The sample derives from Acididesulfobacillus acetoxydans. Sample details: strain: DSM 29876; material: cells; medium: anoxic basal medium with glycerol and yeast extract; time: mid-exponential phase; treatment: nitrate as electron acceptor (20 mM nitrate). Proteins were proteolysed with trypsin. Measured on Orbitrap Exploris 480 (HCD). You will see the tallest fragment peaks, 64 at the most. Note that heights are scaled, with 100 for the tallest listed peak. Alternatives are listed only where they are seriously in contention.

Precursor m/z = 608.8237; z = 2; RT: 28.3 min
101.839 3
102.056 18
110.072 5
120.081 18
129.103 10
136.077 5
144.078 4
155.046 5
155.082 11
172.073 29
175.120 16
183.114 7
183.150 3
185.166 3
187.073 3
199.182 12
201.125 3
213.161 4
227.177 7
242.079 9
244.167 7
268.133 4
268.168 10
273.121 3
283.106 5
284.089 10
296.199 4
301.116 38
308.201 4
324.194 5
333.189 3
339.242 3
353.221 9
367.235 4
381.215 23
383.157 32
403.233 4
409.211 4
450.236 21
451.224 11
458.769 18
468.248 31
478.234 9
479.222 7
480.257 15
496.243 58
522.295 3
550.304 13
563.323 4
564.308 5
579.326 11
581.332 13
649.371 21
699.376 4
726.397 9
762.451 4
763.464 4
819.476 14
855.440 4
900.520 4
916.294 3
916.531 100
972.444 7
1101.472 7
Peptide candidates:
* NGEPGIVFLDR | 99%
Chemical formula: C54H85N15O17
Precursor mass error: +6.6 ppm
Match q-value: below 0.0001
Source protein: Ribonucleoside-diphosphate reductase (DEACI_0682, A0A8S0VVS0)
Location: 255-265
Protein's organism: Acididesulfobacillus acetoxydans
Order not shown by the fragments: N1-G2, L9-D10
Explained peaks: [(916.531, "y8"), (301.116, "b3"), (172.073, "b2"), (649.371, "y5"), (120.081, "Imm-F"), (458.769, "y8²⁺"), (102.056, "Imm-E"), (175.120, "y1"), (819.476, "y7"), (550.304, "y4"), (155.082, "PG internal"), (284.089, "b3-NH3"), (268.168, "PGI internal"), (155.046, "b2-NH3"), (283.106, "b3-H2O"), (403.233, "y3"), (367.235, "PGIV internal"), (144.078, "a2"), (213.161, "IV internal"), (762.451, "y6"), (187.073, "GE internal"), (185.166, "IV-CO internal"), (273.121, "a3")]